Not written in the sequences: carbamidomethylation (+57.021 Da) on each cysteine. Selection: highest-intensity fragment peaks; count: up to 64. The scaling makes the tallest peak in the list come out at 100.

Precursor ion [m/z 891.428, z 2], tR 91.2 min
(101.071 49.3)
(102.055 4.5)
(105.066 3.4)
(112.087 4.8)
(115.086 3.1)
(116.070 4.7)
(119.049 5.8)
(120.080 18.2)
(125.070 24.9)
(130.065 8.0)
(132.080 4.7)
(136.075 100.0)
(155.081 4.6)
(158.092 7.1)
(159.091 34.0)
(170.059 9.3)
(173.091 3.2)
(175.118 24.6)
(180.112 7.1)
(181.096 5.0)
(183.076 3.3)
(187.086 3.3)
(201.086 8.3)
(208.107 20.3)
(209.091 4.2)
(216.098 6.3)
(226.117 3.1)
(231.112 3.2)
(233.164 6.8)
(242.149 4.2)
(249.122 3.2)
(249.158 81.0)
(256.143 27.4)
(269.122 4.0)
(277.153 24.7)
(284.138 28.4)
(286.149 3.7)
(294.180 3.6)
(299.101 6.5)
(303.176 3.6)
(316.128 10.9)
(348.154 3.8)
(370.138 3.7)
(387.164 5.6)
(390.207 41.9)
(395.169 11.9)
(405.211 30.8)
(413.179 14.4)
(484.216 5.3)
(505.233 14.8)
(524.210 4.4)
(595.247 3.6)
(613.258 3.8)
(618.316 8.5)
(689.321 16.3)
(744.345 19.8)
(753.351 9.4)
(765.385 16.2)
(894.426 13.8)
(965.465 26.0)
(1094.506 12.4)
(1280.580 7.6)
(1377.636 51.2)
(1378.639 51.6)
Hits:
- YIQPWEAEFIDSQR 99%
Chemical formula: C82H116N20O25; Share of listed intensity explained: 85%; Bonds covered: 12 of 13; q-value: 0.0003; Order not fixed by the main ion series: Y1-I2
Annotated peaks:
| m/z | ion |
|---|---|
| 101.071 | imm. Q |
| 102.055 | imm. E |
| 112.087 | imm. R-NH3 |
| 120.080 | imm. F |
| 136.075 | imm. Y |
| 158.092 | y1-NH3 |
| 159.091 | imm. W |
| 173.091 | int. EA-CO |
| 175.118 | y1 |
| 183.076 | int. EA-H2O |
| 201.086 | int. EA |
| 216.098 | int. SQ |
| 226.117 | int. QP |
| 242.149 | int. IQ |
| 249.158 | a2 |
| 256.143 | int. PW-CO |
| 277.153 | b2 |
| 284.138 | int. PW |
| 286.149 | y2-NH3 |
| 303.176 | y2 |
| 316.128 | int. WE |
| 348.154 | int. AEF |
| 387.164 | int. WEA |
| 390.207 | y3 |
| 395.169 | int. PWE-H2O |
| 405.211 | b3 |
| 413.179 | int. PWE |
| 484.216 | int. PWEA |
| 505.233 | y4 |
| 613.258 | int. PWEAE |
| 618.316 | y5 |
| 689.321 | y11 2+ |
| 744.345 | y12-H2O 2+ |
| 753.351 | y12 2+ |
| 765.385 | y6 |
| 894.426 | y7 |
| 965.465 | y8 |
| 1094.506 | y9 |
| 1280.580 | y10 |
| 1377.636 | y11 |
| 1378.639 | y11 iso1 |

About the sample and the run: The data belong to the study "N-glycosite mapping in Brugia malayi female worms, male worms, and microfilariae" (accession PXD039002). Taxonomy: Brugia malayi. Proteolysis: trypsin. The spectra come from Q Exactive, and fragmentation was by HCD.